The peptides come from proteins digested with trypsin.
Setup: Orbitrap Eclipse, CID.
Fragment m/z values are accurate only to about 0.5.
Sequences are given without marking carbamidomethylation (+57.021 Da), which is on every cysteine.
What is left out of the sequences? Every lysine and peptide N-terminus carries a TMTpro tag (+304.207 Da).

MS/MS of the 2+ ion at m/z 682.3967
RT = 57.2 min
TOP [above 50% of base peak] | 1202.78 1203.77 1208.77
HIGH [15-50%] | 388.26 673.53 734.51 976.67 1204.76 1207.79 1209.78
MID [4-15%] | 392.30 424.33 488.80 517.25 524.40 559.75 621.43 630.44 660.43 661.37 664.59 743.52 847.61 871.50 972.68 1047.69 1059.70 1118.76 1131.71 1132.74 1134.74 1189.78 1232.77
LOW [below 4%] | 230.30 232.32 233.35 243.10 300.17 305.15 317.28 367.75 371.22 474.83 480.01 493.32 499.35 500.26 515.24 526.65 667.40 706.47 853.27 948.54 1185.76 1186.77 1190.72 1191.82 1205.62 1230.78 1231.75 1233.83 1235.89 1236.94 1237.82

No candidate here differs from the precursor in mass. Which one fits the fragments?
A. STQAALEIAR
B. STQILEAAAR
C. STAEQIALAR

Answer: B, STQILEAAAR.

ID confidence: high, 99%
Assigned peaks:
y_3	317.28
y_4-NH3	371.22
y_4	388.26
b_1	392.30
b_2	493.32
y_5-H2O	499.35
y_5	517.25
b_3	621.43
y_6	630.44
prec-H2O^2	673.53
b_4	734.51
y_7	743.52
b_5	847.61
y_8	871.50
y_9	972.68
b_6	976.67
b_7	1047.69
b_8	1118.76
b_9	1189.78
b_9 13C	1190.72